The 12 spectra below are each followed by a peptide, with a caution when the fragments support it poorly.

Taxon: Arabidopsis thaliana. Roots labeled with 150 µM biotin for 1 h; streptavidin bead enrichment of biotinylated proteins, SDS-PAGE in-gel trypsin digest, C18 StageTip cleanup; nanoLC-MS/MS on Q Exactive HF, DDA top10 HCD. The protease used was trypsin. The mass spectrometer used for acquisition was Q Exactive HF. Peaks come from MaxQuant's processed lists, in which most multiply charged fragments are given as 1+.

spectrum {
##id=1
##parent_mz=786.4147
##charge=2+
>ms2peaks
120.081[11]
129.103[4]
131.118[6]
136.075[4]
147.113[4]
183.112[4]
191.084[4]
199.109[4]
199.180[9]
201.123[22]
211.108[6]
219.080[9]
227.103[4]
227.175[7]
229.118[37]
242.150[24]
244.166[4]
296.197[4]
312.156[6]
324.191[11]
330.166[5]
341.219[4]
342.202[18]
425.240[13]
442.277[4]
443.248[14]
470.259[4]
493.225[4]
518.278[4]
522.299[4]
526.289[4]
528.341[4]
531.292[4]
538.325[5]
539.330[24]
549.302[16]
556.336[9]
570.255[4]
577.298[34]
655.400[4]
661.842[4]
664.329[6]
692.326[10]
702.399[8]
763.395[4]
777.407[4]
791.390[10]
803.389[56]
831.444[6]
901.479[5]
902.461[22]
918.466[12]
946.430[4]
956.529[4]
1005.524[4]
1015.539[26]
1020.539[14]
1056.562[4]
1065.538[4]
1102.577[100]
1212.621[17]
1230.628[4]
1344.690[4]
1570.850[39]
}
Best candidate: EVIQPT(fo)IVDPASFK - toss-up; else EVIQPTIVDPAS(fo)FK - long shot
The doubt is over which residue is modified.
Peak labels, taking the likeliest candidate: 120.081 imm F, 129.103 y1-H2O+, 147.113 y1+, 201.123 a2+, 211.108 b2-H2O+, 229.118 b2+, 312.156 int. VDP, 324.191 b3-H2O+, 341.219 int. VIQ, 342.202 b3+, 425.240 int. IVDP, 470.259 b4+, 531.292 y5-H2O+, 549.302 y5+, 664.329 y6+, 763.395 y7+, 777.407 precursor-H2O++, 1005.524 y9+, 1102.577 y10+, 1212.621 y11-H2O+, 1230.628 y11+

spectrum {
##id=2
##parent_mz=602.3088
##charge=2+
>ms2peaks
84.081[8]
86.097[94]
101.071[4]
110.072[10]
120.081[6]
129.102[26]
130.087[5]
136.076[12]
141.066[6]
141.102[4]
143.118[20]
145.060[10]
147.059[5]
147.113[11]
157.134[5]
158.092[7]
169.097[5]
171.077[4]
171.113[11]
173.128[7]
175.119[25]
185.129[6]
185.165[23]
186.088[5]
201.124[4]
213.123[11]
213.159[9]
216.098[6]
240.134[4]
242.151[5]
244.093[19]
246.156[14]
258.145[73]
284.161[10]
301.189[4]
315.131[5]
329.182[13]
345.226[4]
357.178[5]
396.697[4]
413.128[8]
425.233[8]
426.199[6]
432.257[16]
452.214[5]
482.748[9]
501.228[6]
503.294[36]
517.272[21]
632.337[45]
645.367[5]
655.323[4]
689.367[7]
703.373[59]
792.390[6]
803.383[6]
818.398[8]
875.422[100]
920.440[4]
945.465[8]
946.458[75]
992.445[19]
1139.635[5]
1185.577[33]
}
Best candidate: SGLAD(cam)AEASVAR - very likely
Molecular formula: C48H82N16O20
Calculated monoisotopic mass: 1202.5891 Da
Matched intensity: 66%
Stretches of unproven order: S1-G2
Peak labels: 86.097 imm L/I, 143.118 int. GL-CO, 145.060 b2+, 157.134 int. LA-CO, 158.092 y1-NH3+, 171.113 int. GL, 175.119 y1+, 185.129 int. LA, 216.098 int. AD(cam)-CO, 240.134 b3-H2O+, 242.151 int. GLA, 244.093 int. AD(cam), 246.156 y2+, 258.145 b3+, 301.189 a4+, 315.131 int. AD(cam)A, 329.182 b4+, 345.226 y3+, 357.178 int. LAD(cam), 432.257 y4+, 501.228 b5+, 503.294 y5+, 632.337 y6+, 703.373 y7+, 875.422 y8+, 946.458 y9+

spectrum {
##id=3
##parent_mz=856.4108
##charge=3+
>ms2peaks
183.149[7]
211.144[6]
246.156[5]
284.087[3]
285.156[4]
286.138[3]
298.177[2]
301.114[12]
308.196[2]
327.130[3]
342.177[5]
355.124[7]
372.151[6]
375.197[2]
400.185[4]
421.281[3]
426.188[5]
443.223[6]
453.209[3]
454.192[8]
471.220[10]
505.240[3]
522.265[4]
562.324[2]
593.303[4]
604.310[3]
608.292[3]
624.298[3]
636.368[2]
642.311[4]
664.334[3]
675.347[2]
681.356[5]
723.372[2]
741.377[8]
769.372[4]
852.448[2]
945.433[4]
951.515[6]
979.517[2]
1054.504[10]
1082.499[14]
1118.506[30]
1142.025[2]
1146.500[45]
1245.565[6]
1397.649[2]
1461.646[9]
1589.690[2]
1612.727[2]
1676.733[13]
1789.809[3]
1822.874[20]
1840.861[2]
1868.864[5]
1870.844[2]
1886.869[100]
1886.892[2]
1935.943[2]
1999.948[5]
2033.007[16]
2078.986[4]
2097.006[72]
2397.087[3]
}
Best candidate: VANGEPLPLSQSEVPM(ox)S(fo)GHAFEAR - very likely
Molecular formula: C110H171N31O38S
Calculated monoisotopic mass: 2566.2122 Da
Matched intensity: 80%
Stretches of unproven order: V1-A2, S12-E13, P15-H19, A23-R24
Peak labels: 183.149 int. PL-CO, 211.144 int. PL, 246.156 y2+, 285.156 b3+, 298.177 int. PLS, 301.114 int. NGE, 308.196 int. PLP, 342.177 b4+, 372.151 int. ANGE, 375.197 y3+, 421.281 int. PLPL, 443.223 a5+, 453.209 b5-H2O+, 454.192 b5-NH3+, 471.220 b5+, 505.240 y4-NH3+, 522.265 y4+, 593.303 y5+, 636.368 int. PLPLSQ, 642.311 int. PLSQSE, 664.334 b7-NH3+, 681.356 b7+, 769.372 y7-H2O+, 1082.499 y10-CH4SO+, 1142.025 y21++, 1146.500 y10+, 1245.565 y11+, 1397.649 y13-CH4SO+, 1461.646 y13+, 1589.690 y14+, 1612.727 y15-CH4SO+, 1676.733 y15+, 1789.809 y16+, 1822.874 y17-CH4SO+, 1868.864 y17-H2O+, 1886.869 y17+, 1935.943 y18-CH4SO+, 1999.948 y18+, 2033.007 y19-CH4SO+, 2078.986 y19-H2O+, 2097.006 y19+, 2397.087 y22+

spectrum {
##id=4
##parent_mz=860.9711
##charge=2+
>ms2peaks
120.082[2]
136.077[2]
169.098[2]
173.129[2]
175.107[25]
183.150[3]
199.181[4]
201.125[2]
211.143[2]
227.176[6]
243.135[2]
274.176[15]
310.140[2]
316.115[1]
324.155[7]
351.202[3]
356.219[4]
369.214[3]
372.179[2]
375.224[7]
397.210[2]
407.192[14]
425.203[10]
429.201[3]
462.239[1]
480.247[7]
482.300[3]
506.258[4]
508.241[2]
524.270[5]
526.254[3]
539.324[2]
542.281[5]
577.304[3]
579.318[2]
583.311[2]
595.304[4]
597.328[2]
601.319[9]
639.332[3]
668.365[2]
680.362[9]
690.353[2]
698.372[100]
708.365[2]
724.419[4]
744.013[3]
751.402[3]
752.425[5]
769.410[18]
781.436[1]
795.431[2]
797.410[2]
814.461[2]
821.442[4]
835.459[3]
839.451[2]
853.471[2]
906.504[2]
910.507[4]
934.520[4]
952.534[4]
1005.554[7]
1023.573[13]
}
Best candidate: unassigned

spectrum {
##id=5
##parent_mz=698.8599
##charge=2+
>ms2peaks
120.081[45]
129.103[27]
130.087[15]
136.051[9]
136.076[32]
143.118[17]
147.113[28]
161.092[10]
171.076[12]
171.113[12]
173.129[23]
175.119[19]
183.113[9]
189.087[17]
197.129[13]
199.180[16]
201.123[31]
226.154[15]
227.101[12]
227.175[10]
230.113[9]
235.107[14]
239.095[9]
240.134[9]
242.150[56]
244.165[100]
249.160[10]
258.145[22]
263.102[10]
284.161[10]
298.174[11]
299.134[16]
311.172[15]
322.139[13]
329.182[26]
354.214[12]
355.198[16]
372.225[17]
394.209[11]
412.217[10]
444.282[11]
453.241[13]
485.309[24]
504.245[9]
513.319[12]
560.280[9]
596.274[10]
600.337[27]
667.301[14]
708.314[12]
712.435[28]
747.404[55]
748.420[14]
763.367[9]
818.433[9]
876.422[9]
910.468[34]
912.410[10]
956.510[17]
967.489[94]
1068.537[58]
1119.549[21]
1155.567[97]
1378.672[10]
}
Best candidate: unknown

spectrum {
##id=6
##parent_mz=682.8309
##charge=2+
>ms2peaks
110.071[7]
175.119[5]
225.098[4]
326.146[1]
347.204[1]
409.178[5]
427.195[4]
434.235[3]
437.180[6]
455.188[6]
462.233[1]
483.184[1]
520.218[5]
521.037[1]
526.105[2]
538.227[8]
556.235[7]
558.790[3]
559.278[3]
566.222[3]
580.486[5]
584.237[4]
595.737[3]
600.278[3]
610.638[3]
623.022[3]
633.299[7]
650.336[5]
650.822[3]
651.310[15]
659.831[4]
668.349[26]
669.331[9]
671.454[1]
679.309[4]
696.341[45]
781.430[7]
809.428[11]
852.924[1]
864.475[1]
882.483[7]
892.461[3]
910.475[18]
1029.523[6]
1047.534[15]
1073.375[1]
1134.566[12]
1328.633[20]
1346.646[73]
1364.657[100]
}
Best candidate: ETSHTLPHS(fo)ATR - likely
Peak labels: 110.071 imm H, 175.119 y1+, 326.146 int. TSH, 347.204 y3+, 427.195 a4+, 437.180 b4-H2O+, 455.188 b4+, 462.233 y4+, 538.227 b5-H2O+, 556.235 b5+, 558.790 y10-H2O++, 559.278 y10-NH3++, 651.310 b6-H2O+, 669.331 b6+, 679.309 y6-NH3+, 696.341 y6+, 809.428 y7+, 892.461 y8-H2O+, 910.475 y8+, 1029.523 y9-H2O+, 1047.534 y9+, 1134.566 y10+, 1364.657 precursor+

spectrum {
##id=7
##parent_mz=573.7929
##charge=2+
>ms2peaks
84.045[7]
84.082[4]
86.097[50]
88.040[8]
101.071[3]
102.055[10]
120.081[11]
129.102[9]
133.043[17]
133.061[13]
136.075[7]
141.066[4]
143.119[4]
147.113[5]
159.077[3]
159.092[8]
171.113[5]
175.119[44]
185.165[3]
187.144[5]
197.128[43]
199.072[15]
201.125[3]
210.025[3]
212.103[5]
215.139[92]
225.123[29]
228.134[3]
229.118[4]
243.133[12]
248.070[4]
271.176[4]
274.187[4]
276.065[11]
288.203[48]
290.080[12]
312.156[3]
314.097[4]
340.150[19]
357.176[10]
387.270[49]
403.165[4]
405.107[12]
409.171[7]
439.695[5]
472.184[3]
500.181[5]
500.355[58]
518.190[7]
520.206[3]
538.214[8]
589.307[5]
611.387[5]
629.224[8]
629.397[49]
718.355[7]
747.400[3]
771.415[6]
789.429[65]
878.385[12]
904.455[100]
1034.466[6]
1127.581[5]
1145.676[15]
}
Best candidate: Q(deam)LDC(cam)ELVIR - toss-up; else Q(deam)LDC(cam)EIVIR - toss-up
I/L variants: identical fragment masses.
Peak labels, taking the likeliest candidate: 84.045 imm E-H2O, 86.097 imm L/I, 88.040 imm D, 102.055 a1+, 133.043 imm C(cam), 175.119 y1+, 201.125 int. LD-CO, 215.139 a2+, 225.123 b2-H2O+, 229.118 int. LD, 243.133 b2+, 248.070 int. DC(cam)-CO, 271.176 y2-NH3+, 276.065 int. DC(cam), 288.203 y2+, 290.080 int. C(cam)E, 340.150 b3-H2O+, 387.270 y3+, 403.165 int. C(cam)EL, 405.107 int. DC(cam)E, 500.181 b4-H2O+, 500.355 y4+, 518.190 b4+, 611.387 y5-H2O+, 629.224 b5-H2O+, 629.397 y5+, 771.415 y6-H2O+, 789.429 y6+, 904.455 y7+

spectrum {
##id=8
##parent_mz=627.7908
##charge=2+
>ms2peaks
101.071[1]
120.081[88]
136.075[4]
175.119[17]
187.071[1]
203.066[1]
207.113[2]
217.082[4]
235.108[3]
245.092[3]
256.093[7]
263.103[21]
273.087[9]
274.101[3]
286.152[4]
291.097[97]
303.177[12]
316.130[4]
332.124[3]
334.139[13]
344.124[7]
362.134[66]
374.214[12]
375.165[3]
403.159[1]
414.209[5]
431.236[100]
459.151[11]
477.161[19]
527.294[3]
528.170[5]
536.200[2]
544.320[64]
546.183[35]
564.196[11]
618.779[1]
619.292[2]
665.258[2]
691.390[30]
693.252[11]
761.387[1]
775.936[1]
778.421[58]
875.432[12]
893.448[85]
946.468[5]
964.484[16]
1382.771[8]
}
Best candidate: (fo)-DFADSFLGAQR - very likely
Molecular formula: C55H79N15O19
Calculated monoisotopic mass: 1253.5677 Da
Matched intensity: 95%
Stretches of unproven order: D1-F2
Peak labels: 101.071 imm Q, 120.081 imm F, 175.119 y1+, 187.071 int. AD, 203.066 int. DS, 207.113 int. SF-CO, 235.108 int. SF, 256.093 int. ADS-H2O, 263.103 a2+, 273.087 b2-H2O+, 274.101 int. ADS, 286.152 y2-NH3+, 291.097 b2+, 303.177 y2+, 334.139 a3+, 344.124 b3-H2O+, 362.134 b3+, 374.214 y3+, 414.209 y4-NH3+, 431.236 y4+, 459.151 b4-H2O+, 477.161 b4+, 527.294 y5-NH3+, 536.200 a5+, 544.320 y5+, 546.183 b5-H2O+, 564.196 b5+, 691.390 y6+, 693.252 b6-H2O+, 761.387 y7-NH3+, 778.421 y7+, 875.432 y8-H2O+, 893.448 y8+, 946.468 y9-H2O+, 964.484 y9+

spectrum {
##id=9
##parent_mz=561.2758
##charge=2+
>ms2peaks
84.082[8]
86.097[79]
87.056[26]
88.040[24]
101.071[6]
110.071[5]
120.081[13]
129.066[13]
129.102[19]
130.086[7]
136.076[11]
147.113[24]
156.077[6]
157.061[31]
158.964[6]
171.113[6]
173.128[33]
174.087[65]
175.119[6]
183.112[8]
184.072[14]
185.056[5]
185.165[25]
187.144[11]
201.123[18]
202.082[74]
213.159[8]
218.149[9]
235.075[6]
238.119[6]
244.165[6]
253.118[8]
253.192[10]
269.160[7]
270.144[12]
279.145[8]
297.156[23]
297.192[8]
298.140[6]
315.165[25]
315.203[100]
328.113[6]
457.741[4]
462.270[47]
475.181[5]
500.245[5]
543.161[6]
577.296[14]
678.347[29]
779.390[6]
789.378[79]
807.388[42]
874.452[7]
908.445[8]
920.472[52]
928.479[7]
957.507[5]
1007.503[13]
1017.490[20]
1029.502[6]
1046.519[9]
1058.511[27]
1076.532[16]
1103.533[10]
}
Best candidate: NSLT(fo)TDFPAK - very likely
Molecular formula: C49H76N12O18
Calculated monoisotopic mass: 1120.5401 Da
Matched intensity: 68%
Stretches of unproven order: none
Peak labels: 84.082 imm K-NH3, 86.097 imm L/I, 87.056 a1+, 88.040 imm D, 120.081 imm F, 129.102 y1-H2O+, 130.086 y1-NH3+, 147.113 y1+, 174.087 a2+, 184.072 b2-H2O+, 185.056 b2-NH3+, 201.123 y2-NH3+, 202.082 b2+, 218.149 y2+, 297.156 b3-H2O+, 297.192 y3-H2O+, 298.140 b3-NH3+, 315.165 b3+, 315.203 y3+, 462.270 y4+, 577.296 y5+, 678.347 y6+, 789.378 y7-H2O+, 807.388 y7+, 920.472 y8+, 1007.503 y9+

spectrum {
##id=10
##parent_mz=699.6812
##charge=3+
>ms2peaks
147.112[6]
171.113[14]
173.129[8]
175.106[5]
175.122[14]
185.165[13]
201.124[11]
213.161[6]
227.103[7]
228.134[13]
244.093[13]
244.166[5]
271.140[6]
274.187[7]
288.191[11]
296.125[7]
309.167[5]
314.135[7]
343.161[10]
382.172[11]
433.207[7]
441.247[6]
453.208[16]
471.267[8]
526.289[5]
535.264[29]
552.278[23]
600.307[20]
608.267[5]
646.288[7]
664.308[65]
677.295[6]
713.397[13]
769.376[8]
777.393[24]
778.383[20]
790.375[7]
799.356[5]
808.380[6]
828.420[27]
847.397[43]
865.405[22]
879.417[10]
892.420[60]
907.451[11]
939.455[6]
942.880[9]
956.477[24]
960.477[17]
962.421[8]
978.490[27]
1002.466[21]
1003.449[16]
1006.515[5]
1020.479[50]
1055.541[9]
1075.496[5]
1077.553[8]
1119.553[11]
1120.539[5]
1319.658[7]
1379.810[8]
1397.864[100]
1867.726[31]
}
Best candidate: VAVD(-h2o)GQPESIVQDIENM(ox)VR - likely; else VAVDGQPE(-h2o)SIVQDIENM(ox)VR - long shot
The doubt is over which residue is modified.
Peak labels, taking the likeliest candidate: 171.113 b2+, 173.129 int. SI-CO, 175.122 y1+, 185.165 int. IV-CO, 201.124 int. SI, 213.161 int. IV, 227.103 int. PE, 228.134 int. VQ, 244.093 int. QD, 274.187 y2+, 296.125 int. PES-H2O, 314.135 int. PES, 343.161 int. VQD, 382.172 int. VD(-h2o)GQ, 471.267 y4-CH4SO+, 526.289 int. PESIV, 535.264 y4+, 552.278 b6+, 600.307 y5-CH4SO+, 664.308 y5+, 713.397 y6-CH4SO+, 777.393 y6+, 828.420 y7-CH4SO+, 847.397 b9-H2O+, 865.405 b9+, 892.420 y7+, 956.477 y8-CH4SO+, 960.477 b10-H2O+, 978.490 b10+, 1002.466 y8-H2O+, 1003.449 y8-NH3+, 1020.479 y8+, 1077.553 b11+, 1119.553 y9+, 1319.658 y11+

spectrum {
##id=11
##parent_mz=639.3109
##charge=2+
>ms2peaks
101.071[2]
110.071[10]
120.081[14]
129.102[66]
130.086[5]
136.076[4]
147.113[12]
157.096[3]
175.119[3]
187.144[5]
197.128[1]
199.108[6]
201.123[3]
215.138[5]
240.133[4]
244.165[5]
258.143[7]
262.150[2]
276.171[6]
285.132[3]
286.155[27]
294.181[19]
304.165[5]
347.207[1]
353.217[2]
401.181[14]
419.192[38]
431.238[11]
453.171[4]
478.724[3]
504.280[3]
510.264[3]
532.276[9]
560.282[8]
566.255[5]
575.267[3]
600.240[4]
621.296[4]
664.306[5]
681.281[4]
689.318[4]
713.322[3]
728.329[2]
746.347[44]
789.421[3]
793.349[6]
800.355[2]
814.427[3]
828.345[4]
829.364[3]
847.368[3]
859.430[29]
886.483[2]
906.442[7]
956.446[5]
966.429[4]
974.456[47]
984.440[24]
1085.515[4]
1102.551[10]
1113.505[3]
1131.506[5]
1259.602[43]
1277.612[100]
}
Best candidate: (fo)-FKDLGEEHFK - very likely
Molecular formula: C59H84N14O18
Calculated monoisotopic mass: 1276.6088 Da
Matched intensity: 78%
From protein: Albumin (ALB, P02769)
Stretches of unproven order: none
Peak labels: 110.071 imm H, 120.081 imm F, 129.102 y1-H2O+, 130.086 y1-NH3+, 147.113 y1+, 276.171 a2+, 285.132 int. HF, 286.155 b2-H2O+, 294.181 y2+, 304.165 b2+, 401.181 b3-H2O+, 419.192 b3+, 431.238 y3+, 453.171 int. GEEH, 478.724 y8-H2O++, 504.280 a4+, 532.276 b4+, 560.282 y4+, 566.255 b9++, 689.318 y5+, 728.329 y6-H2O+, 746.347 y6+, 829.364 b7-H2O+, 859.430 y7+, 956.446 y8-H2O+, 966.429 b8-H2O+, 974.456 y8+, 984.440 b8+, 1085.515 y9-NH3+, 1102.551 y9+, 1113.505 b9-H2O+, 1131.506 b9+, 1277.612 precursor+

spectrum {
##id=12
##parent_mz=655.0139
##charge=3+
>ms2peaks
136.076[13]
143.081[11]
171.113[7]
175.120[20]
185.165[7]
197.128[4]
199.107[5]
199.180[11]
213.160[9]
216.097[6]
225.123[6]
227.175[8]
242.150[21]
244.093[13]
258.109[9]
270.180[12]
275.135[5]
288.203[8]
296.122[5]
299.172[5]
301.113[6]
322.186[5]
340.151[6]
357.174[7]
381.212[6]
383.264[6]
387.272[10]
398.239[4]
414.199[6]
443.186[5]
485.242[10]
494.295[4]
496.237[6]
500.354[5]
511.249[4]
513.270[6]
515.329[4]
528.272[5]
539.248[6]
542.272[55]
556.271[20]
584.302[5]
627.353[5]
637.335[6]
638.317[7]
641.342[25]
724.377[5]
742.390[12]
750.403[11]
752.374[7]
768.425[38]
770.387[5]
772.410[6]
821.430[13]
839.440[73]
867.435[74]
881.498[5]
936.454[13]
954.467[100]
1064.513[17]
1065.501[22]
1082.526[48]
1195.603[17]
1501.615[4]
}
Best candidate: AADQGLVILQS(fo)PTVGYFR - likely; else AADQGLVILQSPT(fo)VGYFR - long shot
The doubt is over which residue is modified.
Peak labels, taking the likeliest candidate: 136.076 imm Y, 143.081 b2+, 171.113 int. GL, 175.120 y1+, 185.165 int. LV-CO, 199.107 int. PT, 199.180 int. IL-CO, 213.160 int. LV, 216.097 int. DQ-CO, 227.175 int. IL, 242.150 int. LQ, 244.093 int. DQ, 258.109 b3+, 270.180 int. GLV, 299.172 int. QGL, 301.113 int. DQG, 322.186 y2+, 357.174 int. LQS(fo), 383.264 int. GLVI, 398.239 int. QGLV, 414.199 int. DQGL, 443.186 b5+, 485.242 y3+, 539.248 b6-NH3+, 542.272 y4+, 556.271 b6+, 637.335 b7-H2O+, 638.317 b7-NH3+, 641.342 y5+, 724.377 y6-H2O+, 742.390 y6+, 750.403 b8-H2O+, 768.425 b8+, 821.430 y7-H2O+, 839.440 y7+, 881.498 b9+, 936.454 y8-H2O+, 954.467 y8+, 1064.513 y9-H2O+, 1065.501 y9-NH3+, 1082.526 y9+, 1195.603 y10+